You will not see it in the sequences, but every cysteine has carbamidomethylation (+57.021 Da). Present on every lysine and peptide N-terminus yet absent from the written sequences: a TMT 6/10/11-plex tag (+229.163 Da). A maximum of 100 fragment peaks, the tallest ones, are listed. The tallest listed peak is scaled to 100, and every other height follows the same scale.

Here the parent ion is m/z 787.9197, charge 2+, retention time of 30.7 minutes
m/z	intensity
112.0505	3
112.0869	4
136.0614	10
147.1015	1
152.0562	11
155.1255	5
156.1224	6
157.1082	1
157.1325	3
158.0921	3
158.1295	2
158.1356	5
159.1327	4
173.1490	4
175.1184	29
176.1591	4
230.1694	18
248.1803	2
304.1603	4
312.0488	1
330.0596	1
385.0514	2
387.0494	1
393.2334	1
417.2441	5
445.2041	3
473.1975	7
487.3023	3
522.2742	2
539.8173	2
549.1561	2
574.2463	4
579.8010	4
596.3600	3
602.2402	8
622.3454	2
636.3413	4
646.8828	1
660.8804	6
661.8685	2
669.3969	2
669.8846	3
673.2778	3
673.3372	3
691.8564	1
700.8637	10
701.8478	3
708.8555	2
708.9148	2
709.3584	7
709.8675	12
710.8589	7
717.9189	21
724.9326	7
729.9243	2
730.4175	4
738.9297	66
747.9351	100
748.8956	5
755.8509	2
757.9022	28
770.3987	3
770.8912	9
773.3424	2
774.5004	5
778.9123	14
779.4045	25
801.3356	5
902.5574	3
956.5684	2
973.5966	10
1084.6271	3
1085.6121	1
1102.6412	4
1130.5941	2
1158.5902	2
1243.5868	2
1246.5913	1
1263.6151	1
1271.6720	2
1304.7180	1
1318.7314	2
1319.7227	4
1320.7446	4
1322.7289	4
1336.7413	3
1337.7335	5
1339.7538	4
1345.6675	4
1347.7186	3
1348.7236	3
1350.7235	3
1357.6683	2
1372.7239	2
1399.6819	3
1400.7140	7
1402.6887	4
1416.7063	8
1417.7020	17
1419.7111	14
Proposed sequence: Y[Phospho]EAQKLER
Assignment confidence: 0.99
PTMs: phosphorylation on Y1
Identified fragments: prec-H3PO4^2 at 738.9297, y(1) at 175.1184, prec-NH3^2 at 779.4045, whole tag at 230.1694, prec-H2O^2 at 778.9123, y(6) at 973.5966, b(7)^2 at 700.8637, b(2) at 602.2402, b(7) at 1400.7140, b(1) at 473.1975, y(3) at 417.2441, b(4) at 801.3356, y(4) at 774.5004, b(5)^2 at 579.8010, b(6)^2 at 636.3413, y(2) at 304.1603, y(7) at 1102.6412, a(2) at 574.2463, imm(R-NH3) at 112.0869, y(5) at 902.5574, y(1)-NH3 at 158.0921, b(3) at 673.2778, y(6)^2 at 487.3023, y(7)-H2O at 1084.6271, a(1) at 445.2041, b(5) at 1158.5902, a(7) at 1372.7239, a(5) at 1130.5941, b(6) at 1271.6720, y(6)-NH3 at 956.5684, a(4) at 773.3424, b(7)-H2O^2 at 691.8564, y(1)-H2O at 157.1082, y(7)-NH3 at 1085.6121

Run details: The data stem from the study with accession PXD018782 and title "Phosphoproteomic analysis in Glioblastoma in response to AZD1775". In terms of species, the sample is from Homo sapiens. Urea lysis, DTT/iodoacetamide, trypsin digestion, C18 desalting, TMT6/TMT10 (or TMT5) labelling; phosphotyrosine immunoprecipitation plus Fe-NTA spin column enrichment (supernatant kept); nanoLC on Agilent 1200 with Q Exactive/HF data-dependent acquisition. Recorded for this sample: strain: patient-derived xenograft line GBM12; material: glioblastoma xenograft tumour tissue; health: glioblastoma; method: TMT10plex labelling. The protein sample was treated with trypsin for digestion. Peptides were fragmented with HCD.